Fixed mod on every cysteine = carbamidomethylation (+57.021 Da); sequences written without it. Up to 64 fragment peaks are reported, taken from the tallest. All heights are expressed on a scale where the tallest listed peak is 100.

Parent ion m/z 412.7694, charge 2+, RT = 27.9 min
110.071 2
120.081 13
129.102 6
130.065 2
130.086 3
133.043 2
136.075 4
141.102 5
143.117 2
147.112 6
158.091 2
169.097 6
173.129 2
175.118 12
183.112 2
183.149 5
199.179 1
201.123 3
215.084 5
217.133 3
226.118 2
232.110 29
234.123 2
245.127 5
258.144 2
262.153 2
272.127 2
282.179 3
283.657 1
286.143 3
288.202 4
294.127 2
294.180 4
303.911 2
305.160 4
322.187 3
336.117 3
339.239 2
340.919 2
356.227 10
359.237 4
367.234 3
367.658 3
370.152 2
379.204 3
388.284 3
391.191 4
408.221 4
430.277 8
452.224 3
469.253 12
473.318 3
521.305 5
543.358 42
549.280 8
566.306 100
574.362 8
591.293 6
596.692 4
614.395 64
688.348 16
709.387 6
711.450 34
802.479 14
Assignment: LPAIAALR
Posterior probability: 0.95
Monoisotopic mass: 823.5280 Da | Precursor neutral mass: 823.524 Da | Residues whose order the peaks leave open: none
Matched peaks:
158.091  y1-NH3
175.118  y1
183.149  a2
282.179  b3
288.202  y2
356.227  y7^2
359.237  y3
430.277  y4
543.358  y5
614.395  y6
711.450  y7

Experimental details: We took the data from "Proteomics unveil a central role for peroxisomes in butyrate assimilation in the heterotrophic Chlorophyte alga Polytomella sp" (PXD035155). The biological source of the sample is Polytomella sp. SAG 198.80. Recorded for this sample: strain: SAG 198.80; material: cells; medium: HBP medium with butyrate (1 gC/L); time: exponential growth phase. The proteins were cleaved with trypsin. Mass spectrometer used: Q Exactive HF.